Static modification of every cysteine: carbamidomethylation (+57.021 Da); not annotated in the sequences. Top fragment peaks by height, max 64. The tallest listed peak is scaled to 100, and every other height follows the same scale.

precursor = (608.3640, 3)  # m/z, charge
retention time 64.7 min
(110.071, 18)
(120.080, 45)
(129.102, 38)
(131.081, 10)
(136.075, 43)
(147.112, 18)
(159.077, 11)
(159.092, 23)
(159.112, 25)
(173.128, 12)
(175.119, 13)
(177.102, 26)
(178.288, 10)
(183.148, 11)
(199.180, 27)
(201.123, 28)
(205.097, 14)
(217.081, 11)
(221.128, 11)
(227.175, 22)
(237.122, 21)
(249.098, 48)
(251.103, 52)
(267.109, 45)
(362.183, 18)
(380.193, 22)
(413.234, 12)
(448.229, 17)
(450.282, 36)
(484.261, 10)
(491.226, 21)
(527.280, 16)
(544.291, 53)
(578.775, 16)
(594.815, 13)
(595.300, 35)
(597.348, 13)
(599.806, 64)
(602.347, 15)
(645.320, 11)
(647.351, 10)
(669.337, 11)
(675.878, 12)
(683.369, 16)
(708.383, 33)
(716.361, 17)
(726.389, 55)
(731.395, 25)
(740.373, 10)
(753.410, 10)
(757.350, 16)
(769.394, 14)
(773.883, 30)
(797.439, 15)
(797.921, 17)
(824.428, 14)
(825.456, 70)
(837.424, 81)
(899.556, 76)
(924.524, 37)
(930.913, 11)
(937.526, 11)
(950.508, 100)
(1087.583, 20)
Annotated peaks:
129.102  y1-H2O
147.112  y1
413.234  b7 2+
450.282  y9 2+
484.261  b4
527.280  int. PSASAL
597.348  b5
708.383  b6-H2O
726.389  b6
825.456  b7
899.556  y9
924.524  b8
Proposed peptide: RQAQIEVVPSASALIIK
Certainty: 85%
PTMs: none; Precursor mass error: +1.4 ppm; Share of listed intensity explained: 25%; Cleavages seen: 6 of 16; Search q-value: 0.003; Species: Homo sapiens; Observed mass: 1822.070 Da; Residues the ladder does not order: R1-Q4, P9-I16

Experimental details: Origin (species): Homo sapiens. Experimental condition: strain: IM-9; material: cells; genotype: overexpression of HA-PTTG1; treatment: anti-HA immunoprecipitation (bait HA-PTTG1); extract: anti-HA agarose immunoprecipitate, SDS-PAGE gel bands. Proteins were digested with trypsin. Run on LTQ Orbitrap, fragmented with HCD.